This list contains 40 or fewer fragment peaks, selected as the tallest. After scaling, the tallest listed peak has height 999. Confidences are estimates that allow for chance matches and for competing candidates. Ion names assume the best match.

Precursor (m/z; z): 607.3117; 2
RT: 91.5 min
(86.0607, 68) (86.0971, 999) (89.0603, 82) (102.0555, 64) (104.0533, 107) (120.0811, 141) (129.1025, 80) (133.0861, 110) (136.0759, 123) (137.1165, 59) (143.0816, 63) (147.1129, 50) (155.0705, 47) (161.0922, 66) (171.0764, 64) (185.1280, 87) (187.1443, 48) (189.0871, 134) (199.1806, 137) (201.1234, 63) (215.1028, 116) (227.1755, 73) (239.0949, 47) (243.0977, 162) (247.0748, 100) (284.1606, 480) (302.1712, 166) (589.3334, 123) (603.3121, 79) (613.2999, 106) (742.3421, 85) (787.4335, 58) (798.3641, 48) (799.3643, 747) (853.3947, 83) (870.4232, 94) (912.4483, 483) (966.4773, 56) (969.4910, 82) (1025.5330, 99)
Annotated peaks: 86.0971 -> immonium L/I | 799.3643 -> y6 | 912.4483 -> y7 | 284.1606 -> b3-H2O | 302.1712 -> b3 | 199.1806 -> internal II-CO | 189.0871 -> b2 | 613.2999 -> y4 | 1025.5330 -> y8 | 185.1280 -> y1 | 742.3421 -> y5 | 227.1755 -> internal II | 161.0922 -> a2 | 171.0764 -> b2-H2O | 102.0555 -> immonium E | 201.1234 -> internal SL
Plausible peptides:
- STIIGESLC[+125.0477]R[+10.0083] (99%)
Modifications: N-ethylmaleimide on C9 and a heavy SILAC label on R10
Chemical formula: C44[13C]6H86N10[15N]4O18S
Calculated mass: 1212.6048 Da
Mass error: +3.3 ppm
Matched intensity: 66%
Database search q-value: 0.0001
Protein match: Probable arginine--tRNA ligase, cytoplasmic (ArgRS, Q9VXN4)
Protein positions: 218-227
Observed mass: 1212.609 Da

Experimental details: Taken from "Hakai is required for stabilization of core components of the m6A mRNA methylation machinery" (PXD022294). The sample was obtained from Drosophila melanogaster. Sample details: strain: S2R+; material: cells; silac mix: Hakai knockdown (heavy) vs lacZ control knockdown (light), forward. Protein cleavage by trypsin. Mass spectrometer: Q Exactive Plus. Fragmentation method: HCD.